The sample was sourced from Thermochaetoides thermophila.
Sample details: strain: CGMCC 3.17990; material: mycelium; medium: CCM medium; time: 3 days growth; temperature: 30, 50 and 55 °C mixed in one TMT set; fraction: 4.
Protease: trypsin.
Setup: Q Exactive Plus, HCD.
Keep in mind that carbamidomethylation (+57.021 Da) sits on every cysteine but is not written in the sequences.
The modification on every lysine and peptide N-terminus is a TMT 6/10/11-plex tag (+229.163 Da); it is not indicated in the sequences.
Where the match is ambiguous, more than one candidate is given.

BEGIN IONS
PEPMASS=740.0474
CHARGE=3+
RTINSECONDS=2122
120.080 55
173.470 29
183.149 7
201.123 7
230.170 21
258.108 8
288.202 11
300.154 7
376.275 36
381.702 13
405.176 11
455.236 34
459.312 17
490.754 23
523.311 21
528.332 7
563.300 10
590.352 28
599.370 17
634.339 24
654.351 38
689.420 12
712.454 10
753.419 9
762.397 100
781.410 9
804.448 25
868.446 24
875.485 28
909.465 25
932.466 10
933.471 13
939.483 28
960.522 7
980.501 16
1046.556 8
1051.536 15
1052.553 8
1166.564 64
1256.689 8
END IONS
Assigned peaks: [(376.275, "y1"), (523.311, "y2"), (654.351, "y3"), (753.419, "y4"), (868.446, "y5"), (939.483, "y6"), (563.300, "b3"), (634.339, "b4"), (762.397, "b5"), (909.465, "b6"), (980.501, "b7"), (1051.536, "b8"), (1166.564, "b9"), (459.312, "y2-CH4SO"), (590.352, "y3-CH4SO"), (689.420, "y4-CH4SO"), (804.448, "y5-CH4SO"), (875.485, "y6-CH4SO"), (258.108, "internal AAD"), (300.154, "internal ADI"), (405.176, "internal FAAD"), (120.080, "Imm-F"), (230.170, "intact tag")]
Leading candidate: EFGAQFAADIADVMM[Oxidation]K, probability 98%
Mods: oxidation on M15
Error: -0.5 ppm
Explained intensity: 74%
Backbone bonds with an ion: 13 of 15
Source protein: Gylcosyl hydrolase 115 C-terminal domain-containing protein (CTHT_0018210, G0S2R7)
Protein's organism: Chaetomium thermophilum
Precursor neutral mass: 2217.120 Da